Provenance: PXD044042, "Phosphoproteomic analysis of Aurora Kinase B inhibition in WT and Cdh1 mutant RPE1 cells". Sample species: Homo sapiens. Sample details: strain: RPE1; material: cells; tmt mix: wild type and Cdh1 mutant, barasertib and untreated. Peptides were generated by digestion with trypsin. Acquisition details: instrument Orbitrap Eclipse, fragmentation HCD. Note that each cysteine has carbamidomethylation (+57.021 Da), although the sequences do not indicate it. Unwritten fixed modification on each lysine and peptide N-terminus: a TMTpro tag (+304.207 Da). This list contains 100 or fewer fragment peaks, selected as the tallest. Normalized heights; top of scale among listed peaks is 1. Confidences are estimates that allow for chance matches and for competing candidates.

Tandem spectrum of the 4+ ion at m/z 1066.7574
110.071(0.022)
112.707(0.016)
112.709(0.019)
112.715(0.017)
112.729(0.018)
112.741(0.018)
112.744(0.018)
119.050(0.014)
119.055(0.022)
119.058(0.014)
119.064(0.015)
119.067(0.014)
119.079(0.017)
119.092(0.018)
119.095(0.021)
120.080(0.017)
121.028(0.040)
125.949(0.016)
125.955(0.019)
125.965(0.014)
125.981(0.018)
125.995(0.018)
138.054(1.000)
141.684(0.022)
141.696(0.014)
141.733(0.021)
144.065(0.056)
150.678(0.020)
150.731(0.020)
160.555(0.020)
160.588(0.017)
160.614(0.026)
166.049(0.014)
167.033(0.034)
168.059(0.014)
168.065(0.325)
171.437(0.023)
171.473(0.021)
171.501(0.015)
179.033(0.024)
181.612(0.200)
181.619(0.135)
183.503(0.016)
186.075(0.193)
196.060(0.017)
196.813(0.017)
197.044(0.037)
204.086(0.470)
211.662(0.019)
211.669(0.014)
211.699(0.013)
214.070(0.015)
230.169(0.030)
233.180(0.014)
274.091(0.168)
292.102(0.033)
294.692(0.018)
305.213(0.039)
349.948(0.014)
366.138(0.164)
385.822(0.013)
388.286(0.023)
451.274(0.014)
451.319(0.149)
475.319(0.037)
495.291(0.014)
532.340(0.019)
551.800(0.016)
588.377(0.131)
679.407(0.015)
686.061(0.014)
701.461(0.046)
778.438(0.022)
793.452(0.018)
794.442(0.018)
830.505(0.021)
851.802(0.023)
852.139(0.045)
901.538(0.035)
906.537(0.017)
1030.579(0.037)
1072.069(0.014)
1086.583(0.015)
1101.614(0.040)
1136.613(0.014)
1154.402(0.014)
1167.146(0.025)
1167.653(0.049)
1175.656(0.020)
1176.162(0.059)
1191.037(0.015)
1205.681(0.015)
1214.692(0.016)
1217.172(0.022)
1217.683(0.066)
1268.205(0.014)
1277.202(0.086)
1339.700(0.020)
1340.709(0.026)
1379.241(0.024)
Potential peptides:
1. GLGFN[Glycan:HexNAc4Hex5NeuAc1]LTELAEAEIHK 90%
Modified residues: an N-glycan of composition HexNAc4Hex5NeuAc1 on N5
Molecular formula: C167[13C]14H293N27[15N]4O84
Mass error: +1.1 ppm
Matched intensity: 66%
Cleavages seen: 13 of 15
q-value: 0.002
Source protein: Alpha-1-antiproteinase (SERPINA1, P34955)
Position in protein: 101-116
Taxon: Bos taurus
Explained peaks:
imm(H): 110.07
imm(F): 120.08
HexNAc fragment oxonium: 138.05
HexNAc fragment oxonium: 144.07
HexNAc-2H2O oxonium: 168.07
HexNAc-H2O oxonium: 186.08
HexNAc oxonium: 204.09
NeuAc-H2O oxonium: 274.09
NeuAc oxonium: 292.10
y2++: 294.69
tag ion: 305.21
HexHexNAc oxonium: 366.14
y5++: 451.27
y1: 451.32
b2: 475.32
b3: 532.34
y2: 588.38
b4: 679.41
y3: 701.46
b5: 793.45
y4: 830.51
Y1+++: 851.80
Y1+++ 13C: 852.14
y5: 901.54
b6: 906.54
y6: 1030.58
y7: 1101.61
b8: 1136.61
Y0++: 1175.66
y8: 1214.69
Y1++: 1277.20